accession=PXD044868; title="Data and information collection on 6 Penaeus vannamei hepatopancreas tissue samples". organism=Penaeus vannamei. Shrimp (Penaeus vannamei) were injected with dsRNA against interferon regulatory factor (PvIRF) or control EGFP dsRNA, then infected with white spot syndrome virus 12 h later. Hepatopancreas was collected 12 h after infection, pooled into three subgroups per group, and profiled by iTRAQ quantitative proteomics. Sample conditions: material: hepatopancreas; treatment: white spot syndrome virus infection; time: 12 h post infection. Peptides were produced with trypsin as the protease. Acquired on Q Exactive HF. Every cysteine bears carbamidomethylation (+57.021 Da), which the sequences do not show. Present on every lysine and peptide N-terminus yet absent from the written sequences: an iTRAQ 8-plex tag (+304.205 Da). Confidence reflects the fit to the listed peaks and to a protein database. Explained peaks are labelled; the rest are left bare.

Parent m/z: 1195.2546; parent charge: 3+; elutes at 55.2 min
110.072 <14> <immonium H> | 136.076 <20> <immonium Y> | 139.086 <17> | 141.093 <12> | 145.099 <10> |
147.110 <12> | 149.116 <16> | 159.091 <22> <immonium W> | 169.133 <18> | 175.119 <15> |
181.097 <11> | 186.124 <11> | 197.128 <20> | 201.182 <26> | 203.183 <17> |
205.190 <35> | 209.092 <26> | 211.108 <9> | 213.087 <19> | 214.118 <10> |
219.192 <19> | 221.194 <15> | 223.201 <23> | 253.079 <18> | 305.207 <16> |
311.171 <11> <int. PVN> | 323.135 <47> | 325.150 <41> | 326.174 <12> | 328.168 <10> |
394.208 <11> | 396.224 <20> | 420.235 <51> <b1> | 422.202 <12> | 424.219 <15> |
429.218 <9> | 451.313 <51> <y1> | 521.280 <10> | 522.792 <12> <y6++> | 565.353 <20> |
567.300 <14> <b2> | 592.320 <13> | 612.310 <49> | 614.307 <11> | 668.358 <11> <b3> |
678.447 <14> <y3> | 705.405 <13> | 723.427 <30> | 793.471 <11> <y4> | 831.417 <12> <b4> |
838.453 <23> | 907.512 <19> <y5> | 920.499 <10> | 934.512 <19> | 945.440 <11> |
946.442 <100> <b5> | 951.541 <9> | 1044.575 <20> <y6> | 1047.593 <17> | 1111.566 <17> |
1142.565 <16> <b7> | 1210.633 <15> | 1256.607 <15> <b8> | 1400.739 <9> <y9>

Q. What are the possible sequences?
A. DFTYDPVNWGDMPDLINELHNDNIK
Est. probability: 0.99

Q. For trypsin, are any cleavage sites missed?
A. Zero missed sites.

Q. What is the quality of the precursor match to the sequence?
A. Compared with the calculated m/z (1195.2590), the error amounts to -3.6 ppm.

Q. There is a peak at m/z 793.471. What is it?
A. That peak, m/z 793.471, is y4: the last 4 residues (DNIK), charge 1+.